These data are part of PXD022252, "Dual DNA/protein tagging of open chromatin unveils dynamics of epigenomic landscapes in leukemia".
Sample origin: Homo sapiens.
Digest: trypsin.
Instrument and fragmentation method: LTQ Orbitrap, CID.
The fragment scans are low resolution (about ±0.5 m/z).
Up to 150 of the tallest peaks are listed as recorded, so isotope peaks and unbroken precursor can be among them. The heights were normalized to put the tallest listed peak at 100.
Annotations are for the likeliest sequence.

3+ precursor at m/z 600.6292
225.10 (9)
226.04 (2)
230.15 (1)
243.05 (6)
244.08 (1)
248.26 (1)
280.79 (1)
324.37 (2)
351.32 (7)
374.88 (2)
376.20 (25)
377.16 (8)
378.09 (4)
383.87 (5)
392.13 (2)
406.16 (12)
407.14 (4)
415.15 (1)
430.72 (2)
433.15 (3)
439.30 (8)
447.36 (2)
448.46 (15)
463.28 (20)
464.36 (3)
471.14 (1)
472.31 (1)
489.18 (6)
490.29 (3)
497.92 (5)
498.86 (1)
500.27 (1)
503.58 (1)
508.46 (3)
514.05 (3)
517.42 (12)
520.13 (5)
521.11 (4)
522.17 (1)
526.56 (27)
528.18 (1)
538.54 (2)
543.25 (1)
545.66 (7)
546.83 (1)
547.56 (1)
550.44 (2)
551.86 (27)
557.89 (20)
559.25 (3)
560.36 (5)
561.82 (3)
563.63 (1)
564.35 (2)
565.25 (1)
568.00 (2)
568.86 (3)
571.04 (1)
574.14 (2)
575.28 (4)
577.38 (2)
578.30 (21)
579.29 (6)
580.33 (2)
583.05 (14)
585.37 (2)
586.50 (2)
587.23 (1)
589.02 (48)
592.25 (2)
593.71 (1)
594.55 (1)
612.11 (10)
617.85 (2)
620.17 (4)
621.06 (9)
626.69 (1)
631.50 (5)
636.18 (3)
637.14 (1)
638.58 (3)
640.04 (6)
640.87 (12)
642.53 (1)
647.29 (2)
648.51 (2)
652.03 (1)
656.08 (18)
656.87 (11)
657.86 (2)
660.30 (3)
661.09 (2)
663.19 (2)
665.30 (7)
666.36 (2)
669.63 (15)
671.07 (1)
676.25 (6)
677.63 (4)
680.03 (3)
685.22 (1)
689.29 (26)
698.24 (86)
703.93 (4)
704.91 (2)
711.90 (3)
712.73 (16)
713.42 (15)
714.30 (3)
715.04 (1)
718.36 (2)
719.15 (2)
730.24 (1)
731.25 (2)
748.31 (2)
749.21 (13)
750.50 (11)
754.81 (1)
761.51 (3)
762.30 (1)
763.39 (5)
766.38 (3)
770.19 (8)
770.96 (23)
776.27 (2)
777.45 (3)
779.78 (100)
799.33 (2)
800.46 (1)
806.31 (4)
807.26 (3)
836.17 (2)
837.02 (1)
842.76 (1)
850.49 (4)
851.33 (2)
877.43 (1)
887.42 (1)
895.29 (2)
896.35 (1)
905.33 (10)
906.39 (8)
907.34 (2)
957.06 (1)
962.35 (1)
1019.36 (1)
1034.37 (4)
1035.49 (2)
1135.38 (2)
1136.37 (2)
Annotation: 376.20 -> y1 +K[TMT6plex] | 463.28 -> y2 +S | 578.30 -> y3 +D | 665.30 -> y4 +S | 766.38 -> y5 +T | 448.46 -> y6++ +E | 526.56 -> y8++ +GV | 583.05 -> y9++ +L | 698.24 -> y11++ +DD | 779.78 -> y12++ +Y | 243.05 -> b2 +[Acetyl]-SL | 406.16 -> b3 +Y | 636.18 -> b5 +DD | 749.21 -> b6 +L | 806.31 -> b7 +G | 905.33 -> b8 +V | 1034.37 -> b9 +E | 612.11 -> b11++ +TS | 669.63 -> b12++ +D | 712.73 -> b13++ +S | 748.31 -> y5-H2O | 225.10 -> b2-H2O | 731.25 -> b6-H2O | 517.42 -> y8-H2O++ or b9++ | 689.29 -> y11-NH3++ or y11-H2O++ | 377.16 -> y1 isotope | 407.14 -> b3 isotope | 464.36 -> y2 isotope | 579.29 -> y3 isotope | 637.14 -> b5 isotope | 666.36 -> y4 isotope | 1035.49 -> b9 isotope
Best hit: [Acetyl]-SLYDDLGVETSDSK[TMT6plex], probability 99%
Modifications: acetylation on the N-terminus and a TMT 6/10/11-plex tag on K14
Error: -1.0 ppm
Explained intensity: 51%
Bonds covered: 11 of 13
From protein: Splicing factor 45 (RBM17, Q96I25)
Precursor neutral mass: 1798.866 Da